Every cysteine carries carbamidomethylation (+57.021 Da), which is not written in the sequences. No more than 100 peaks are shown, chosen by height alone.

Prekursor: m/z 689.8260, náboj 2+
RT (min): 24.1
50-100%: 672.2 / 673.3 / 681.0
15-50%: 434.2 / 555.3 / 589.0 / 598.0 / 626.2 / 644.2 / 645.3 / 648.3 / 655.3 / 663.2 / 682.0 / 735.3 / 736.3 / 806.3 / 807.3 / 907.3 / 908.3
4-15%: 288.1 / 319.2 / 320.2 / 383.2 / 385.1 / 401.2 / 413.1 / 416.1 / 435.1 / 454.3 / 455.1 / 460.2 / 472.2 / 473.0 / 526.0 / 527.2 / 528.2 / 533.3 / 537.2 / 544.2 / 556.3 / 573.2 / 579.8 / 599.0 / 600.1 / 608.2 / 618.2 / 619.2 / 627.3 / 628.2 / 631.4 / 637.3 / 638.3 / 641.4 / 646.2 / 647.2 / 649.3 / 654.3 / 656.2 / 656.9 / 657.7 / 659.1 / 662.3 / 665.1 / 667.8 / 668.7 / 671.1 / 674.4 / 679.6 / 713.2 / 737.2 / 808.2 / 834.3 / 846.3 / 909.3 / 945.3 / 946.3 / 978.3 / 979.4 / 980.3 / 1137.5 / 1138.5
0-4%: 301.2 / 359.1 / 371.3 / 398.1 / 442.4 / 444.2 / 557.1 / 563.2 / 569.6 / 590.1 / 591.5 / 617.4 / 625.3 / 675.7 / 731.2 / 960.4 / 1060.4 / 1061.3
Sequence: LASEATASDVDSGR 99%
PTMs: none | Elemental formula: C54H91N17O25 | Calculated mass: 1377.6372 Da | Precursor error: +0.2 ppm | Matched intensity: 39% | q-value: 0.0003 | Measured neutral mass: 1377.637 Da | Order not shown by the fragments: L1-E4, S12-R14
Fragment matches: 319.2 y3, 383.2 b4-H2O, 401.2 b4, 416.1 y4-H2O, 434.2 y4, 435.1 y4 iso1, 444.2 a5, 472.2 b5, 533.3 y5, 555.3 b6-H2O, 573.2 b6, 626.2 b7-H2O, 644.2 b7, 648.3 y6, 681.0 p-H2O^2, 713.2 b8-H2O, 735.3 y7, 736.3 y7 iso1, 806.3 y8, 807.3 y8 iso1, 846.3 b9, 907.3 y9, 908.3 y9 iso1, 945.3 b10, 946.3 b10 iso1, 960.4 y10-H2O, 978.3 y10, 1060.4 b11

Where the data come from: The proteins underwent trypsin digestion. MS2 fragmentation method: CID. Low-resolution MS/MS; allow 0.5 m/z on fragment masses.